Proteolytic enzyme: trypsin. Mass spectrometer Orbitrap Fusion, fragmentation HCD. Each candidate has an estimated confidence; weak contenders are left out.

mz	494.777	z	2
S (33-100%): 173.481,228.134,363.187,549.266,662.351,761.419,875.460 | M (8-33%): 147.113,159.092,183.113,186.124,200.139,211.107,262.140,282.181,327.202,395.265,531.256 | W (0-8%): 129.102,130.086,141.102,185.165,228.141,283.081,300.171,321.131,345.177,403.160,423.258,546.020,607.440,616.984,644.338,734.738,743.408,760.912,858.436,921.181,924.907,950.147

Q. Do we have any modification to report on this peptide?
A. No, none to report.

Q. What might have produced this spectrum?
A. LNVLWTDK
Confidence: 99%

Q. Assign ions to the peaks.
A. y1 (147.113) | y2 (262.140) | y3 (363.187) | y4 (549.266) | y5 (662.351) | y6 (761.419) | y7 (875.460) | b2 (228.134) | b3 (327.202) | y1-H2O (129.102) | y1-NH3 (130.086) | y3-H2O (345.177) | y4-H2O (531.256) | y5-H2O (644.338) | y6-H2O (743.408) | y7-NH3 (858.436) | b2-NH3 (211.107) | b4-NH3 (423.258) | a2 (200.139) | LW internal (300.171) | WTD internal (403.160) | W immonium (159.092)